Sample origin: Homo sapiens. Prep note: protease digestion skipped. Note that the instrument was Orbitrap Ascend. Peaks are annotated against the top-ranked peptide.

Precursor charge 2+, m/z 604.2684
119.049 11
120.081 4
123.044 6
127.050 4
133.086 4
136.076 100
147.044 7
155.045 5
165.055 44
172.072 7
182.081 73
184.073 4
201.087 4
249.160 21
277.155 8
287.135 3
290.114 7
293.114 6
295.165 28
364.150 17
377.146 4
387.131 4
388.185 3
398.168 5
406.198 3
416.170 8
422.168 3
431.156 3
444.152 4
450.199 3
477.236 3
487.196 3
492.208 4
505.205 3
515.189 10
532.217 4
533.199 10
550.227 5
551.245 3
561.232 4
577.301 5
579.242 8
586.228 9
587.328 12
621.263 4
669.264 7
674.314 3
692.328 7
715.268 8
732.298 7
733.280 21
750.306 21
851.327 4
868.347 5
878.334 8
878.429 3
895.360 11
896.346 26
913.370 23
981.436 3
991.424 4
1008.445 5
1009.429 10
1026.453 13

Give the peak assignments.
- 136.076: immonium Y
- 182.081: y1
- 295.165: y2
- 896.346: b9-NH3
- 913.370: b9
- 750.306: b8
- 733.280: b8-NH3
- 364.150: internal AEY
- 1026.453: b10
- 895.360: b9-H2O
- 1009.429: b10-NH3
- 533.199: b6-NH3
- 277.155: y2-H2O
- 172.072: b2
- 732.298: b8-H2O
- 293.114: internal EY
- 155.045: b2-NH3
- 550.227: b6
- 1008.445: b10-H2O
- 201.087: internal AE
- 621.263: b7
- 532.217: b6-H2O
- 477.236: internal AEYL
- 287.135: internal SGAA
- 406.198: internal EYL
- 388.185: internal EYL-H2O
- 422.168: b4

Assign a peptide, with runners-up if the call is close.
1) GNYSGAAEYLY [0.99]

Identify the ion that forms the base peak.
The signal at m/z 136.076 corresponds to immonium Y, namely the immonium ion of tyrosine.

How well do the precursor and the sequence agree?
The mass error is +2.4 ppm, as the calculated m/z is 604.2669.

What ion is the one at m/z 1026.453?
The identity of the m/z 1026.453 peak is b10: the first 10 residues (GNYSGAAEYL), charge 1+.

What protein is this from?
Eukaryotic translation initiation factor 3 subunit E (EIF3E, P60228), residues 142 to 152.